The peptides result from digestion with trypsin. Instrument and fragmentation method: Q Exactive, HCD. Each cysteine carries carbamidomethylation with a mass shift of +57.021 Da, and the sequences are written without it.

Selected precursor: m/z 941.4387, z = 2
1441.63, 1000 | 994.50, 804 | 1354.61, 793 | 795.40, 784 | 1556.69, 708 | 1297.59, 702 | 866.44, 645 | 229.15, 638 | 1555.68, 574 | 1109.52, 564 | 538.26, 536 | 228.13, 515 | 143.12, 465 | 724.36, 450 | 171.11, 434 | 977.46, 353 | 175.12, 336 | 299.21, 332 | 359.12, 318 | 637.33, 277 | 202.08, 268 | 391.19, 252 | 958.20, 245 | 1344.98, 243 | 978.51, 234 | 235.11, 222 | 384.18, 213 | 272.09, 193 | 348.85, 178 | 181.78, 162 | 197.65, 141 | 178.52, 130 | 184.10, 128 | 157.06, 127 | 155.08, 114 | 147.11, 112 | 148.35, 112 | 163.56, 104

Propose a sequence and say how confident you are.
- AVGVNSGGMDQAASVFSER (confident, 99%)

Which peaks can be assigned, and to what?
y1 175.12; y3 391.19; y4 538.26; y5 637.33; y6 724.36; y7 795.40; y8 866.44; y9 994.50; y10 1109.52; y12 1297.59; y13 1354.61; y14 1441.63; y15 1555.68; b2 171.11; b3 228.13; y9-NH3 977.46; a2 143.12; internal NS 202.08; internal FS 235.11; y15 isotope 1556.69

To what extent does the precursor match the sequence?
We calculate m/z 941.4416, so the error is -3.1 ppm.

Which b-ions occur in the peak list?
b2 and b3.

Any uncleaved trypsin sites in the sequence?
None present.

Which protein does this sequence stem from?
Galactokinase (MMYC01_209726, A0A175VQZ9), residues 204 to 222.